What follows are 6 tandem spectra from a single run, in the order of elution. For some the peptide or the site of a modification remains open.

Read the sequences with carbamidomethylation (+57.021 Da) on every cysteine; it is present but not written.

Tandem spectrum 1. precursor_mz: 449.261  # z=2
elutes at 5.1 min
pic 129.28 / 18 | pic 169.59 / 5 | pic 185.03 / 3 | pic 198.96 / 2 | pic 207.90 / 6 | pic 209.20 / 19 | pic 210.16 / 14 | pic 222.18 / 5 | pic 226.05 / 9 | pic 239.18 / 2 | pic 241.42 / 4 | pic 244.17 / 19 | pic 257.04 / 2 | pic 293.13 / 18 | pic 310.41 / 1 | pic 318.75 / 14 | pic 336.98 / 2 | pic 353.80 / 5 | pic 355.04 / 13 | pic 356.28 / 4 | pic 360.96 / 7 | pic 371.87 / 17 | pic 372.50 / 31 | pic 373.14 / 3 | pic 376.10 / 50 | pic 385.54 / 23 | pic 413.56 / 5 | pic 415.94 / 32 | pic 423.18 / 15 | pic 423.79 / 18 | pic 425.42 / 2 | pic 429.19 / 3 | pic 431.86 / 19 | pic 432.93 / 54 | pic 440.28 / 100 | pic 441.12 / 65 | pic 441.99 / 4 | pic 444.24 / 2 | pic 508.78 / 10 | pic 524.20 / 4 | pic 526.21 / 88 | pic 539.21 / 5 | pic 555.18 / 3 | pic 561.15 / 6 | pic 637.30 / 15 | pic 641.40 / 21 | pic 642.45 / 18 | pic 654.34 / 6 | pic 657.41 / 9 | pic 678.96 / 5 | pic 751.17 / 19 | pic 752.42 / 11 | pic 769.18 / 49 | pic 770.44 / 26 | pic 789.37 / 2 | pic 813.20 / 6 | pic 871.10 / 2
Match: KKDPNAPK - 80%
Measured neutral mass: 896.507 Da
Explained peaks:
m/z 440.28: prec-H2O(2+)
m/z 526.21: y(5)
m/z 376.10: b(7)(2+) or y(7)-H2O(2+)
m/z 769.18: y(7)
m/z 641.40: y(6)
m/z 244.17: y(2)
m/z 751.17: b(7)
m/z 637.30: b(6)-NH3
m/z 355.04: b(3)-NH3
m/z 226.05: y(2)-H2O
m/z 654.34: b(6)
m/z 555.18: a(5)
m/z 429.19: y(4)
m/z 239.18: b(2)-H2O
m/z 257.04: b(2)

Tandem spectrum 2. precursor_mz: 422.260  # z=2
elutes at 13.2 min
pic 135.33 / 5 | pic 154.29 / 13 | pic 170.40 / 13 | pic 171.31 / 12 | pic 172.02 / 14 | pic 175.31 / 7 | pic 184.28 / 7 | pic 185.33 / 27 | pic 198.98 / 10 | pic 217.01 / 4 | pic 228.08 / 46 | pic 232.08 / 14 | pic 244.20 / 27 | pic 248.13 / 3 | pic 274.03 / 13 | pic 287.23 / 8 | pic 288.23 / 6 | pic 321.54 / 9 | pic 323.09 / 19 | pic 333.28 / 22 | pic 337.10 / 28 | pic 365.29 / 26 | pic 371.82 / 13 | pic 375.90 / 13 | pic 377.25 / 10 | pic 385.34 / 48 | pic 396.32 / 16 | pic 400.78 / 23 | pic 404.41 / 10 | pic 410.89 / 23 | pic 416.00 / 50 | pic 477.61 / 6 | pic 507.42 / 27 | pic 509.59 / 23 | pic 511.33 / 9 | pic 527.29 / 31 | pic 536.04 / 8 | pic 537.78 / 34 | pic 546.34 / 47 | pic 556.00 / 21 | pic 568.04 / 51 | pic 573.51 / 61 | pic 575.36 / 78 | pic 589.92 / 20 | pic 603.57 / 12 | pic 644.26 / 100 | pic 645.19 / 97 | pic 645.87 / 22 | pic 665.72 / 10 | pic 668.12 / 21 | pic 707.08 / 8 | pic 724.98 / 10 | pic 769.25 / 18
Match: no reliable match
Measured neutral mass: 842.505 Da

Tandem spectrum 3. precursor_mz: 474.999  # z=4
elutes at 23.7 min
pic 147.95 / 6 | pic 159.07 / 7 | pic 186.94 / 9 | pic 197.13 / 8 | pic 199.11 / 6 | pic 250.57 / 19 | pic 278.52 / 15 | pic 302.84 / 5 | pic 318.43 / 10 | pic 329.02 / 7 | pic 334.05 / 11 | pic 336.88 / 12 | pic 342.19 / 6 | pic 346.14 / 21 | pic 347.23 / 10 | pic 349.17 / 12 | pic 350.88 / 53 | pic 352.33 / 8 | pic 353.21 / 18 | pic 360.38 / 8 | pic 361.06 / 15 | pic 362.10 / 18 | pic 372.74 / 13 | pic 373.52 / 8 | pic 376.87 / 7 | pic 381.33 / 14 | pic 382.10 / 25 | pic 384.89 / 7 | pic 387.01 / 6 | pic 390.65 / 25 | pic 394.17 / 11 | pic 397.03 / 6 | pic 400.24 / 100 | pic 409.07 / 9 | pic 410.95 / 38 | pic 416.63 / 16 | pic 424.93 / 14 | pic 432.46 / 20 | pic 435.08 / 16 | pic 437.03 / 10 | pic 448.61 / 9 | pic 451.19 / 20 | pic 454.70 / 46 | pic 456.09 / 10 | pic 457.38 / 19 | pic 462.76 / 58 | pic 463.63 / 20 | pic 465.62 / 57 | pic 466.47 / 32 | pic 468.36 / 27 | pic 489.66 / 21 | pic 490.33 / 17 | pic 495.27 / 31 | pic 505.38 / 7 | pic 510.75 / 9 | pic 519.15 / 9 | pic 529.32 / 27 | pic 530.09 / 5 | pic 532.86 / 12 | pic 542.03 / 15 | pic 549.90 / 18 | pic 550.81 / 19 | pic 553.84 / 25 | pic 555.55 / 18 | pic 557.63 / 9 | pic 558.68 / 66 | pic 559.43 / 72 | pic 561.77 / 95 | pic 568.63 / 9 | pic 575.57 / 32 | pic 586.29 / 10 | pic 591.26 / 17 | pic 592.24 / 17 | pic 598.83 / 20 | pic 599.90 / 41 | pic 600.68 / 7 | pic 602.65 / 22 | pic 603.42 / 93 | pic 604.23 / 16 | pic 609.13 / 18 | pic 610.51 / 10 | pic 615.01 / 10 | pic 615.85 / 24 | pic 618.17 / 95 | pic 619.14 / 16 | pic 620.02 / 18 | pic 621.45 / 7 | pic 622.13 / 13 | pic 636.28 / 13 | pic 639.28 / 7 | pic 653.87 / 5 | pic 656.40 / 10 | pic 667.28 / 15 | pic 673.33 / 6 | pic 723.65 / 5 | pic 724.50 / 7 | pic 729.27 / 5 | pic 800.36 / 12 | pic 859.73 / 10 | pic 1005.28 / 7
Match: not identified
Measured neutral mass: 1895.967 Da

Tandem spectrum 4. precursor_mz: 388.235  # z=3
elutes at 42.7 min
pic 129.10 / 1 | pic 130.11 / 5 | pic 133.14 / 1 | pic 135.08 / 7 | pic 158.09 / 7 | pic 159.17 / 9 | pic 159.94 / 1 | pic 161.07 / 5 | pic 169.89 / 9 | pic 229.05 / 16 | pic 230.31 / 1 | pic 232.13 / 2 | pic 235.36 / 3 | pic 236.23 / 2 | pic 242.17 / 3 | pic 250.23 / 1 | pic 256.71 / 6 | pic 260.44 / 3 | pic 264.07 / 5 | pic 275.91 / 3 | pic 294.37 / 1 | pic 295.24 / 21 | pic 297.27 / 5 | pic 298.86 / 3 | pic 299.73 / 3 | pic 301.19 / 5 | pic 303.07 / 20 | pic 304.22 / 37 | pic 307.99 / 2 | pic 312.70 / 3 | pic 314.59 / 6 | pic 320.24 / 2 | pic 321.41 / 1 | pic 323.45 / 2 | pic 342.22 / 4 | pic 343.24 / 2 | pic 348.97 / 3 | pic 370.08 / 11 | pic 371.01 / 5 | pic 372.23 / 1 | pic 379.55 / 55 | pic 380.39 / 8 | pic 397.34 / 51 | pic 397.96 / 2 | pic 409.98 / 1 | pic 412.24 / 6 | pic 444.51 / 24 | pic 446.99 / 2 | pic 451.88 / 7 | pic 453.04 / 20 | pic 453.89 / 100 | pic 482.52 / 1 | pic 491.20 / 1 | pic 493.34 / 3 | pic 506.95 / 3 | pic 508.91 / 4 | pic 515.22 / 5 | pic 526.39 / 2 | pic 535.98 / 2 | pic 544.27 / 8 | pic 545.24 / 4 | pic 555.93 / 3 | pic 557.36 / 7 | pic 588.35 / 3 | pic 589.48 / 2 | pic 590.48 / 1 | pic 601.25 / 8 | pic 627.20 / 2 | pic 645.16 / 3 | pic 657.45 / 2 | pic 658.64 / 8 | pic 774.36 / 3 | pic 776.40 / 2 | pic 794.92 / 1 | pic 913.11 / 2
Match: AKGLSLGFLEK - 60%
Measured neutral mass: 1161.683 Da
Explained peaks:
m/z 453.89: y(8)(2+)
m/z 397.34: y(7)(2+)
m/z 444.51: b(9)(2+)
m/z 229.05: b(5)(2+) or a(3)
m/z 370.08: b(4)
m/z 297.27: y(5)(2+)
m/z 508.91: b(10)(2+)
m/z 774.36: b(8)

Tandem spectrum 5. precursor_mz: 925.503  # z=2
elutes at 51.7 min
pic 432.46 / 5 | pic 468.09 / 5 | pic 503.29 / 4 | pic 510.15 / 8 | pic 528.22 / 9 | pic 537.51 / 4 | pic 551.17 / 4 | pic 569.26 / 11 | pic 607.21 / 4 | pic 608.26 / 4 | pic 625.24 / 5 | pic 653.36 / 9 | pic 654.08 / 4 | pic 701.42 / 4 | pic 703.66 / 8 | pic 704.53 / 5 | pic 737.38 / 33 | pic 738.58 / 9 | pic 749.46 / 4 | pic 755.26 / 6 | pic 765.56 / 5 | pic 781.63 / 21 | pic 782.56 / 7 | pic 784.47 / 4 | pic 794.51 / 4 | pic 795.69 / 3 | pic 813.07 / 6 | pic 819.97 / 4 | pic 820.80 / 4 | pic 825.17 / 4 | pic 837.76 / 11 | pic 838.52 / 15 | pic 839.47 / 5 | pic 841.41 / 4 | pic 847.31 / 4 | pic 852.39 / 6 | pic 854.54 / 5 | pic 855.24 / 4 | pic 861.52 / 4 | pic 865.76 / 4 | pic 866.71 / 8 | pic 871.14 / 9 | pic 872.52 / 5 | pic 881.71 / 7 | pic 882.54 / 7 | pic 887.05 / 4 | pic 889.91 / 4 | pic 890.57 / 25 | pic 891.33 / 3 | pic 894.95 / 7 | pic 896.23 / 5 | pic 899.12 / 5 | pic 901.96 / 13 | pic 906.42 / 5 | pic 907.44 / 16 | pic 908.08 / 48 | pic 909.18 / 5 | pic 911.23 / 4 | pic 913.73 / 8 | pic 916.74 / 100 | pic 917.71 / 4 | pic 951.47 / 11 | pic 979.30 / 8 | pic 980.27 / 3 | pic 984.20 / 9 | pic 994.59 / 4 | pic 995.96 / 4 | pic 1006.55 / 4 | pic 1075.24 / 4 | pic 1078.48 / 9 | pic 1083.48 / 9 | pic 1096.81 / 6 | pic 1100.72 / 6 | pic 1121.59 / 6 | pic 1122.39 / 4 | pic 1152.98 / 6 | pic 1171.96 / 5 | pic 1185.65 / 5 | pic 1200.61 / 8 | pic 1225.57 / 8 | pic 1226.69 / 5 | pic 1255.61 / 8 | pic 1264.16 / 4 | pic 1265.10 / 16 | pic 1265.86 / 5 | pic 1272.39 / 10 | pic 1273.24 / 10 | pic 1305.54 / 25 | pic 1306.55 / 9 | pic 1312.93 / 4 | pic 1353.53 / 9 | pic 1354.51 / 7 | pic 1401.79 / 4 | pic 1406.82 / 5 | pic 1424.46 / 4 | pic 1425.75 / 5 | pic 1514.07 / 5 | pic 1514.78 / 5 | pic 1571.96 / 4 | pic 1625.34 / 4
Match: unidentified
Measured neutral mass: 1848.991 Da

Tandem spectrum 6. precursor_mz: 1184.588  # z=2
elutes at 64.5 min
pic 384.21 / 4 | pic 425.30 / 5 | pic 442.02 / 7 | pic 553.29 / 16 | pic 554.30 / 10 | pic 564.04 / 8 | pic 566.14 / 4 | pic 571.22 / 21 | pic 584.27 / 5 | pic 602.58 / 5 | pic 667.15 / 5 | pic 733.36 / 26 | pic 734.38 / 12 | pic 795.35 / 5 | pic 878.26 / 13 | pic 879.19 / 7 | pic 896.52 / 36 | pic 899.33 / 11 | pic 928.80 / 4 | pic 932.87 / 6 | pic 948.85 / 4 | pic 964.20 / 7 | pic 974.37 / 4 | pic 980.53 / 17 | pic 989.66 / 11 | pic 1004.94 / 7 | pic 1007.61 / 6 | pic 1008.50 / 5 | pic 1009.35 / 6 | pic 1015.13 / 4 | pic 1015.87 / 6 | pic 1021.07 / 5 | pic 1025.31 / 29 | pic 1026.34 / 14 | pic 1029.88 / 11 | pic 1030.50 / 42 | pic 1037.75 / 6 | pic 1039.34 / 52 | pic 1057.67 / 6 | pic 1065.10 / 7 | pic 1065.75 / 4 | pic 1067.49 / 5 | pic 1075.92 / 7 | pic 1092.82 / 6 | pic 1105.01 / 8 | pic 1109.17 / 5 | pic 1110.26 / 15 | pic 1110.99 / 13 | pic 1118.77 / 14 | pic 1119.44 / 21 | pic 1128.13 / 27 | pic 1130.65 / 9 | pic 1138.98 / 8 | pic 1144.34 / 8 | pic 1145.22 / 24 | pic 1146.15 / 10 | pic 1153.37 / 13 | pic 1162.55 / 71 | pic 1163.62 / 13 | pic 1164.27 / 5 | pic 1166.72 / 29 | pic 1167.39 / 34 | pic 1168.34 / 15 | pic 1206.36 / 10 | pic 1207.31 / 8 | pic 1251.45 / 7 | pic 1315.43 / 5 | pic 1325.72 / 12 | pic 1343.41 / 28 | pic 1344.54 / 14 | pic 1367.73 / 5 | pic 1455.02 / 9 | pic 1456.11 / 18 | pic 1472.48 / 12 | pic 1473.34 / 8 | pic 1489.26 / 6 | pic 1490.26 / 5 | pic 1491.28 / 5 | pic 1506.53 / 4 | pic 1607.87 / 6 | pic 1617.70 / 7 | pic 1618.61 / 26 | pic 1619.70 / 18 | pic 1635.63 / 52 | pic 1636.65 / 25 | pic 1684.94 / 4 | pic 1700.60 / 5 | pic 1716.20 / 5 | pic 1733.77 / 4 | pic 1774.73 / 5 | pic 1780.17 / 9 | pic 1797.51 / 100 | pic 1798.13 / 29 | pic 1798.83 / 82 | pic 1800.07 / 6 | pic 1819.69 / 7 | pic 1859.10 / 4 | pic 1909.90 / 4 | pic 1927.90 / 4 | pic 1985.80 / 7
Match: NTYSQTALDIVHQFTTSQASR - 25%
Measured neutral mass: 2367.161 Da
Explained peaks:
m/z 1162.55: y(10)
m/z 1025.31: y(9)
m/z 1343.41: b(12)
m/z 1618.61: b(14)
m/z 1619.70: b(14)+i
m/z 1026.34: y(9)+i
m/z 1344.54: b(12)+i
m/z 1163.62: y(10)+i
m/z 1472.48: y(13)-NH3
m/z 1206.36: b(11)
m/z 1473.34: y(13)-NH3+i
m/z 1207.31: b(11)+i
m/z 1144.34: y(10)-H2O
m/z 1315.43: a(12)
m/z 667.15: a(6)
m/z 1774.73: y(16)
m/z 566.14: a(5)

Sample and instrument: Sample source (organism): Homo sapiens. Conditions of this sample: material: cultured cells; health: colorectal cancer; mixed cell lines: SW480 (non-metastatic) and SW620 (metastatic). The digestion used trypsin. The spectra were recorded on LTQ Orbitrap Velos. Fragments were measured at unit resolution, so match them within 0.5 m/z.